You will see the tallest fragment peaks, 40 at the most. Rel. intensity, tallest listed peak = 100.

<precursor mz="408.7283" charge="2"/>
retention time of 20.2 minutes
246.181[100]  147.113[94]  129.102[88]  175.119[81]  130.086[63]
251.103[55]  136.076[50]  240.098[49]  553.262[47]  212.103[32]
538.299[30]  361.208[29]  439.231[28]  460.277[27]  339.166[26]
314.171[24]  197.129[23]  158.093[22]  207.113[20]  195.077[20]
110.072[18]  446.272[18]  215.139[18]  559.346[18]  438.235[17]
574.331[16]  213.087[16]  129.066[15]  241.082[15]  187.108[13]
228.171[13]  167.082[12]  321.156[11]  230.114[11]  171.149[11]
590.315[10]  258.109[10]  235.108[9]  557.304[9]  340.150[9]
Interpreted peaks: 147.113: y1+ +K, 246.181: y2+ +V, 361.208: y3+ +D, 460.277: y4+ +V, 559.346: y5+ +V, 258.109: b2+ +QE, 129.102: y1-H2O+, 130.086: y1-NH3+, 228.171: y2-H2O+, 240.098: b2-H2O+, 241.082: b2-NH3+, 339.166: b3-H2O+, 340.150: b3-NH3+, 438.235: b4-H2O+, 553.262: b5-H2O+, 230.114: a2+, 314.171: int VVD
Candidate: QEVVDVK - almost certain, 99%
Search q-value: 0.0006; Residues whose order the peaks leave open: Q1-E2

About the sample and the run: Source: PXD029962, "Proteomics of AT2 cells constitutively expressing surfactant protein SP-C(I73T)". Biological source: Mus musculus. The sample: strain: C57BL/6J; material: isolated lung alveolar type 2 cells; genotype: wild type (WT/CreERT). Enzymatic digestion was performed using trypsin. Spectra were recorded on Q Exactive HF using HCD fragmentation.